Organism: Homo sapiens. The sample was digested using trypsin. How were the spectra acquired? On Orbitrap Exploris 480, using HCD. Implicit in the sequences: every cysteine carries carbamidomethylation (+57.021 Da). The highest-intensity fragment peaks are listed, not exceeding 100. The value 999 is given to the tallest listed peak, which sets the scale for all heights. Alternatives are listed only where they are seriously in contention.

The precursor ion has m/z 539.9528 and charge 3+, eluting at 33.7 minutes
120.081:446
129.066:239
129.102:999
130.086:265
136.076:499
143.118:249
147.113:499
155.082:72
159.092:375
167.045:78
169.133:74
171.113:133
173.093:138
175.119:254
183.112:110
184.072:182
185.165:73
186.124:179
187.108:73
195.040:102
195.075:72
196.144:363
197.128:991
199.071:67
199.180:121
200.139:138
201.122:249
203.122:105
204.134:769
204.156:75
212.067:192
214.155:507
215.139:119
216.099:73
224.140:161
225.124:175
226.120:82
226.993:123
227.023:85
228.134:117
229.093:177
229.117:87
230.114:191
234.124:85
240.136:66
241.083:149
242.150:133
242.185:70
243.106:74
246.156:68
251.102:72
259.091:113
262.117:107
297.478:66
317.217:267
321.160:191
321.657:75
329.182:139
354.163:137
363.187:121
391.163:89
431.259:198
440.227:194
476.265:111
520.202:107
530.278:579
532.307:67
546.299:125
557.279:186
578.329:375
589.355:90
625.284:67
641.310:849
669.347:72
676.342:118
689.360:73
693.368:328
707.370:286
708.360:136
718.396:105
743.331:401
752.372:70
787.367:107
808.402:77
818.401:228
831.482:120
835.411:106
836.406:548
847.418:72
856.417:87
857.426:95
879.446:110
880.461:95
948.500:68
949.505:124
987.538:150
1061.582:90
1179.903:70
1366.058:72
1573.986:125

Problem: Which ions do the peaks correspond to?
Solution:
| m/z | ion |
|---|---|
| 147.113 | y1 +K |
| 363.187 | y3 +SE |
| 476.265 | y4 +L |
| 589.355 | y5 +L |
| 718.396 | y6 +E |
| 831.482 | y7 +L |
| 242.185 | b2 +KL |
| 530.278 | b4 +CQ |
| 787.367 | b6 +EQ |
| 129.102 | y1-H2O |
| 130.086 | y1-NH3 |
| 173.093 | y3-H2O++ |
| 641.310 | b5-H2O |
| 321.160 | b5-H2O++ |

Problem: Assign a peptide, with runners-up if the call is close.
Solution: KLCQEQLELLSEK - high
Probable second peptide in the scan: QIEEFNIGK, charge 2, m/z 539.28; its peaks: y2 204.134, b2 242.150, y3 317.217, y4 431.259, y5 578.329, y6 707.370